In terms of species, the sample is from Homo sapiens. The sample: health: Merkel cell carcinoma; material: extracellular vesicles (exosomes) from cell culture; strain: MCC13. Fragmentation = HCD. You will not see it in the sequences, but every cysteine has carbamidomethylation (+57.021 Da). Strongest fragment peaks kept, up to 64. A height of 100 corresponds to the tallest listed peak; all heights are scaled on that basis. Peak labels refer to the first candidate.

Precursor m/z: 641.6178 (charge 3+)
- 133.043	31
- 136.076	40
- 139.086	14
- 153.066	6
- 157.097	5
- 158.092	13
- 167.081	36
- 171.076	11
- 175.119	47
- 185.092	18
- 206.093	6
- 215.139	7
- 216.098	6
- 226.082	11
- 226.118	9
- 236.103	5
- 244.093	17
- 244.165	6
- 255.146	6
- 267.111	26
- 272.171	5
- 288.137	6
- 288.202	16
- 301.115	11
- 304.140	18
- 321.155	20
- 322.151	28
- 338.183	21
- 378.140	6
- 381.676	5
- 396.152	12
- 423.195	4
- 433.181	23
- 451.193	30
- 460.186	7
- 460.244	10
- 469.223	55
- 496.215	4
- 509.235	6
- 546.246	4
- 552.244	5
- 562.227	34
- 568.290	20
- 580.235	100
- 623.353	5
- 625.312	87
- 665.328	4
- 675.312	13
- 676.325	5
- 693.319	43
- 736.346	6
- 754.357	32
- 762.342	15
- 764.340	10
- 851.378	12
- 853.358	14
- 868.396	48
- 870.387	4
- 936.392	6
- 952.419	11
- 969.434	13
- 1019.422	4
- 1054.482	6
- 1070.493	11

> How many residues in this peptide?
Its length is 16 residues.

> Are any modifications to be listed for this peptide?
Affirmative: acetylation on the N-terminus.

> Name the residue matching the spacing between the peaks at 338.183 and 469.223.
The difference is 131.040, which corresponds to methionine (M), residue mass 131.040.

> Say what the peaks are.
{"b5": 580.235, "y5": 625.312, "y3": 469.223, "y7": 868.396, "y1": 175.119, "b6": 693.319, "immonium Y": 136.076, "b2-H2O": 167.081, "b5-H2O": 562.227, "y6": 754.357, "immonium C(cam)": 133.043, "b4": 451.193, "b3": 322.151, "HE internal": 267.111, "b4-H2O": 433.181, "y2": 338.183, "y2-NH3": 321.155, "y4": 568.290, "b2": 185.092, "b3-H2O": 304.140, "NE internal": 244.093, "b7": 853.358, "b6-H2O": 675.312, "y1-NH3": 158.092, "y7-NH3": 851.378, "HEE internal": 396.152, "y8-NH3": 952.419, "NEG internal": 301.115, "NE-H2O internal": 226.082, "y9": 1070.493, "b8-H2O": 936.392, "HEE-H2O internal": 378.140, "HEEI internal": 509.235, "y6-H2O": 736.346, "TN internal": 216.098, "GVM internal": 288.137, "a2": 157.097, "a5": 552.244, "a6": 665.328, "a4": 423.195}

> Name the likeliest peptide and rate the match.
[Acetyl]-AAHEEICTTNEGVMYR
Probability correct: 99%

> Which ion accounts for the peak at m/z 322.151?
m/z 322.151 is due to b3, that is, the first 3 residues (AAH), charge 1+.

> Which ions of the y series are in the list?
y1, y2, y3, y4, y5, y6, y7 and y9.

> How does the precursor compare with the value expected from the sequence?
Theoretical m/z 641.6172; mass error +0.9 ppm.

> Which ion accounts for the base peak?
The ion b5 accounts for m/z 580.235: the first 5 residues (AAHEE), charge 1+.